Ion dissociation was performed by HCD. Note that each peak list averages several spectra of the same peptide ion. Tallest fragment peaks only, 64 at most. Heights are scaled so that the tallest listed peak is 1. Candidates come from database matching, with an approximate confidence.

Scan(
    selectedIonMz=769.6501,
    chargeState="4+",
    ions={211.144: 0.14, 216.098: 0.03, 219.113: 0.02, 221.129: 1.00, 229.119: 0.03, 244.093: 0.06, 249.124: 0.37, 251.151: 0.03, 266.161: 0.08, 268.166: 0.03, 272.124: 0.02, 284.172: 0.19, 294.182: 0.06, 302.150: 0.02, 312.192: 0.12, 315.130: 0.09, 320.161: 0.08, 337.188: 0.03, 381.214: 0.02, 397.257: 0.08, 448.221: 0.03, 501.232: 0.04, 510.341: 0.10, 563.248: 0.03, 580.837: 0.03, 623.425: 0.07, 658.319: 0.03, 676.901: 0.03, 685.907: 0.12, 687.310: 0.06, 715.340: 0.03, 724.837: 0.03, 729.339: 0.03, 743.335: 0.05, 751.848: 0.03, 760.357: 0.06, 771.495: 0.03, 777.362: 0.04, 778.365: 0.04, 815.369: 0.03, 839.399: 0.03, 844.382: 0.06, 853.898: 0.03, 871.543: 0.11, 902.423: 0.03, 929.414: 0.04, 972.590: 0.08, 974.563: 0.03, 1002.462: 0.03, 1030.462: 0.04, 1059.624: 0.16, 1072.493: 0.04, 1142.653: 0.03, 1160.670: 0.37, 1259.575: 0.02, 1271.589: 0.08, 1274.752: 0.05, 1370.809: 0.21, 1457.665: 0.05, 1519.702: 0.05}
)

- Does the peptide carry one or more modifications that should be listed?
  No modification to report.

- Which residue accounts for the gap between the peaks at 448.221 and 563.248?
  The separation is 115.027, consistent with aspartate (D) at residue mass 115.027.

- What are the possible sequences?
  TFAQDLTNQKGEDAWPITSTTFILIHK
Assignment confidence: very high

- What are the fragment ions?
  211.14,internal PI
216.10,internal TN
219.11,internal FA
221.13,a2+
229.12,internal DL
244.09,internal QD
249.12,b2+
251.15,internal IH
266.16,y2-H2O+
284.17,y2+
294.18,internal PIT-H2O
302.15,b3-H2O+
312.19,internal PIT
315.13,internal AQD
320.16,b3+
397.26,y3+
448.22,b4+
510.34,y4+
563.25,b5+
580.84,y10++
623.43,y5+
658.32,b6-H2O+
676.90,y12-H2O++
685.91,y12++
724.84,b13++
751.85,b14-NH3++
760.36,b14++
871.54,y7+
972.59,y8+
1002.46,b9-NH3+
1059.62,y9+
1142.65,y10-H2O+
1160.67,y10+
1370.81,y12+
1519.70,b14+

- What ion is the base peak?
  Peak m/z 221.129 -> a2+: the first 2 residues (TF), charge 1+, minus CO.